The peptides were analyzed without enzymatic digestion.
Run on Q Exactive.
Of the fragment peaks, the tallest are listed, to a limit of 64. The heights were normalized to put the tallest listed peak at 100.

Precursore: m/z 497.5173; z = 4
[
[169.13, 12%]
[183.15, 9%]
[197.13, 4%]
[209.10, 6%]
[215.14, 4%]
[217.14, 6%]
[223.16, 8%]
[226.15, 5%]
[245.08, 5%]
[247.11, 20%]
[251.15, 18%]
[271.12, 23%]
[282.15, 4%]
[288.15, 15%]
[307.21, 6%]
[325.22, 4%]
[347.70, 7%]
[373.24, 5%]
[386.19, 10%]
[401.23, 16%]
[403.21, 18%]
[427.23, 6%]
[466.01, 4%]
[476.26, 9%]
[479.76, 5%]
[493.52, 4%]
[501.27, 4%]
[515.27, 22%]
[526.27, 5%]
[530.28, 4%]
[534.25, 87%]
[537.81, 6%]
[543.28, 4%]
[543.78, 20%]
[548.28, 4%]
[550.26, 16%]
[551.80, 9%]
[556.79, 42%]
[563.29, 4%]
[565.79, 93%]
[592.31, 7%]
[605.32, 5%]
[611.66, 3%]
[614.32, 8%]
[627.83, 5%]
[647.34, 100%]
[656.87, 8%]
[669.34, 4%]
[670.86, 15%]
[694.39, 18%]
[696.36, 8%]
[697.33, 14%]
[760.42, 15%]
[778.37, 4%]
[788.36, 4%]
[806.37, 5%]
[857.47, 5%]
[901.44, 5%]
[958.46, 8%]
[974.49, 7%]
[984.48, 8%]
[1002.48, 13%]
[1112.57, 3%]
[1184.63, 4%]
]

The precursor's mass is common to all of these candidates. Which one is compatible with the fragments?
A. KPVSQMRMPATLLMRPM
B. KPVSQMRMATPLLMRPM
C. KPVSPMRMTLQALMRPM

Answer B: KPVSQMRMATPLLMRPM.

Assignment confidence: 0.99
Peak assignments:
169.13 internal-PV-CO
197.13 internal-PV
226.15 b2
247.11 y2
288.15 internal-MR
307.21 b3-H2O
325.22 b3
386.19 y3-NH3
401.23 internal-LMR
403.21 y3
479.76 b8++
515.27 b9++
534.25 y4
556.79 b10-H2O++
565.79 b10++
605.32 b11-H2O++
614.32 b11++
647.34 y5
670.86 b12++
760.42 y6
857.47 y7
1112.57 b10-H2O